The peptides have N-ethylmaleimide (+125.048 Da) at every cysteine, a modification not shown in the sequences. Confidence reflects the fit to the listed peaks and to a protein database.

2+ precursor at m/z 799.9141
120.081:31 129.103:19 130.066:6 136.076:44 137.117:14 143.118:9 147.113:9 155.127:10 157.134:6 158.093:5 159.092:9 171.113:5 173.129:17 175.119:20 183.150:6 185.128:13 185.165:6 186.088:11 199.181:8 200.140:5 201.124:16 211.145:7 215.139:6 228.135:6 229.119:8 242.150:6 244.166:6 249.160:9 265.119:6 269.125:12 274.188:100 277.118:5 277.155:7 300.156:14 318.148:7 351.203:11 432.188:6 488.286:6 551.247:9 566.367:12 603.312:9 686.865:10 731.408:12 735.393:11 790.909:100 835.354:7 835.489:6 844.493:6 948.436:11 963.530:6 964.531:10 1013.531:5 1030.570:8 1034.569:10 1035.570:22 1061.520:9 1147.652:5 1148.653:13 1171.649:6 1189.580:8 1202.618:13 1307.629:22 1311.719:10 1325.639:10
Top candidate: EPGLGDWLKDVDVR (very high, 99%)
PTMs: none
Molecular formula: C71H111N19O23
Cleavages seen: 10 of 13
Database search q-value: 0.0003
Protein match: Pyruvate kinase (Pyk, O62619)
Peak identities: 143.118 -> int(GL-CO) | 158.093 -> y1-NH3 | 159.092 -> W immonium | 171.113 -> int(GL) | 175.119 -> y1 | 228.135 -> int(GLG) | 274.188 -> y2 | 488.286 -> y4 | 551.247 -> b6-H2O | 603.312 -> y5 | 686.865 -> y12++ | 731.408 -> y6 | 735.393 -> y13++ | 790.909 -> precursor-H2O++ | 844.493 -> y7 | 1030.570 -> y8 | 1202.618 -> y10 | 1307.629 -> b12-H2O | 1325.639 -> b12

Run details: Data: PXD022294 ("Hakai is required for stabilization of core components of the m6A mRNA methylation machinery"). Origin (species): Drosophila melanogaster. Sample details: strain: S2R+; material: cells; silac mix: Hakai knockdown (heavy) vs lacZ control knockdown (light), forward. Protease for the digest: trypsin. Measured on Q Exactive Plus (HCD).